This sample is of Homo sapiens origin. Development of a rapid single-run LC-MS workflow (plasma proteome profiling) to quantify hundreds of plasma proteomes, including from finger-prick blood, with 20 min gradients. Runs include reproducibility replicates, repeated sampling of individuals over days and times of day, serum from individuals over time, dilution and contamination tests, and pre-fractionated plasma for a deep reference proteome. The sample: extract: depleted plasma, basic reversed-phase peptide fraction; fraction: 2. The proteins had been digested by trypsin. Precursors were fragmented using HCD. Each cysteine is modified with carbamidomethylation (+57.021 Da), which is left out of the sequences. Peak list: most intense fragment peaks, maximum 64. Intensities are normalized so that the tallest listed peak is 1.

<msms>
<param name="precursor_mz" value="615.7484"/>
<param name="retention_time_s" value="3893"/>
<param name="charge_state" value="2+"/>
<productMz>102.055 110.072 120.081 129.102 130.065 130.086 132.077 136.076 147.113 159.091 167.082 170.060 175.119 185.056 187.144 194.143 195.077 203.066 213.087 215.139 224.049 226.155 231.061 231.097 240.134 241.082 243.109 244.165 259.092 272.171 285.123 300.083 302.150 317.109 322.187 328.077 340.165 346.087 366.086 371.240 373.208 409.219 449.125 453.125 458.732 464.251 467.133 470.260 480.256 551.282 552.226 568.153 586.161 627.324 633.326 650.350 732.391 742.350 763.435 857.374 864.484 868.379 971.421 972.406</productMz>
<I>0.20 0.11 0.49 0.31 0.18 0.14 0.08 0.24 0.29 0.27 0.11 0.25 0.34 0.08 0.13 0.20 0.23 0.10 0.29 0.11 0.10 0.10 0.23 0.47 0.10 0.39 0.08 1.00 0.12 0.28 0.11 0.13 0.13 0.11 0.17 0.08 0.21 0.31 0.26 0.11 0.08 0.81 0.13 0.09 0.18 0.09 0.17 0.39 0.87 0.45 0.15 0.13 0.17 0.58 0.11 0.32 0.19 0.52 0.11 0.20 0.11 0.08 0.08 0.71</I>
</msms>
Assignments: 102.06 = a1 | 120.08 = Imm-F | 175.12 = y1 | 231.10 = a2 | 241.08 = b2-H2O | 259.09 = b2 | 322.19 = y2 | 346.09 = N(+0.98)DD internal | 409.22 = y3 | 480.26 = y4 | 586.16 = b5-H2O | 627.32 = y5 | 742.35 = y6 | 857.37 = y7 | 972.41 = y8
Peptide call: EEN(+0.98)DDFASFR
Probability correct: 99%
PTMs: deamidation on N3 | Calculated mass: 1229.4837 Da | Mass error: -1.1 ppm | Taxon: Homo sapiens | Precursor neutral mass: 1229.482 Da